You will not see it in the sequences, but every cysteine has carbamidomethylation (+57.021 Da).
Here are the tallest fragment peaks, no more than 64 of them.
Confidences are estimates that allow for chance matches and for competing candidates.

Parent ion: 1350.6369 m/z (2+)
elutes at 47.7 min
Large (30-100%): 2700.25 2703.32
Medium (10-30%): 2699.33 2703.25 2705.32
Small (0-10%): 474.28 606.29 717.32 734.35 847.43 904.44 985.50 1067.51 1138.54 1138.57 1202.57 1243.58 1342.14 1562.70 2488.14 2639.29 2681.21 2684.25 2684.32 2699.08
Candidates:
* SQNYLQIGYASICCGPPSTEPVMK - strong, 90%
Elemental formula: C116H182N30O38S3 | Share of listed intensity explained: 52% | Bonds covered: 9 of 23 | Precursor neutral mass: 2699.259 Da | Residues the ladder does not order: S1-L5, S11-C13, C14-G15, P16-E20, P21-K24
What each peak is: {"474.28": "y4", "606.29": "b5", "717.32": "b6-NH3", "734.35": "b6", "847.43": "b7", "904.44": "b8", "985.50": "y9", "1067.51": "b9", "1138.54": "b10", "1202.57": "y11", "1342.14": "p-NH3^2+", "1562.70": "y14", "2700.25": "p"}

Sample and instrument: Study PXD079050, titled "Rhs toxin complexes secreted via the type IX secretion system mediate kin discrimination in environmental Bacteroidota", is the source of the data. organism=Chryseobacterium nematophagum. The study asks how Rhs toxin complexes (RtnA, RtnB, RtnC) of Chryseobacterium nematophagum are secreted and whether secretion depends on the type IX secretion system. Culture supernatant proteins (secretomes) from wild type and a T9SS mutant were compared by label-free proteomics, three replicates each. Recorded for this sample: material: culture supernatant (secreted proteins); time: overnight culture; extract: TCA precipitation. Proteins were digested with trypsin. Instrument of acquisition: timsTOF HT.